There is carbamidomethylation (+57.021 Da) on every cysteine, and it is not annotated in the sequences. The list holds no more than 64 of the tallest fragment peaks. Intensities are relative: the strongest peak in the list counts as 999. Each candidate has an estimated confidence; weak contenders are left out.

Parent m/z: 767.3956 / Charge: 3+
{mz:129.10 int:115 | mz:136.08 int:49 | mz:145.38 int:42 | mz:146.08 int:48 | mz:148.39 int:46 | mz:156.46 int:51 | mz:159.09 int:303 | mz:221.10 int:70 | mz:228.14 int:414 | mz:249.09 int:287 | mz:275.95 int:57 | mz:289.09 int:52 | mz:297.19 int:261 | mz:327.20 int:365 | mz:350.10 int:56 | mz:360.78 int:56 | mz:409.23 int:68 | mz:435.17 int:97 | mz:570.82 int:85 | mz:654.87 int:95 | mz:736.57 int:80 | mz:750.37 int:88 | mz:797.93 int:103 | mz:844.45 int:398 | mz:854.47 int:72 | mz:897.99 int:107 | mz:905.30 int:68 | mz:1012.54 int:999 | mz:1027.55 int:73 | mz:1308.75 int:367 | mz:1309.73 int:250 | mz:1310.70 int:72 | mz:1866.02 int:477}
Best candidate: M[Oxidation]TWASIASQPAKPAPSTQGGAVK
Chance of being right: 0.90
Calculated mass: 2299.1631 Da; Precursor error: +0.8 ppm; Intensity explained: 74%; Bonds covered: 9 of 22; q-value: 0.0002; Protein: YTH domain-containing family protein 3 isoform X1 (LOC113492823, A0A7E5VDC4); Protein positions: 197-219; Protein's organism: Trichoplusia ni; Precursor neutral mass: 2299.165 Da; Stretches of unproven order: M1-T2, A7-Q9, P10-A11, P13-A14, P15-K23
Peak labels:
| m/z | ion |
|---|---|
| 844.45 | y9 |
| 1012.54 | y11 |
| 570.82 | y12^2+ |
| 1308.75 | y14 |
| 654.87 | y14^2+ |
| 797.93 | y17^2+ |
| 854.47 | y18^2+ |
| 897.99 | y19^2+ |
| 1866.02 | y20 |
| 249.09 | b2 |
| 435.17 | b3 |
| 129.10 | y1-H2O |
| 221.10 | a2 |
| 228.14 | int GAV |
| 297.19 | int PAK |
| 159.09 | W immonium |

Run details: Species in the dataset: Spodoptera frugiperda and Trichoplusia ni. Recorded for this sample: strain: High Five; material: cells; extract: tryptic peptides, high pH reversed-phase prefractionated; method: MaxQuant Andromeda peak list, HCD FTMS. For digestion, trypsin was used. Multiply charged fragments may be listed at their singly charged m/z, since the data were charge-deconvoluted.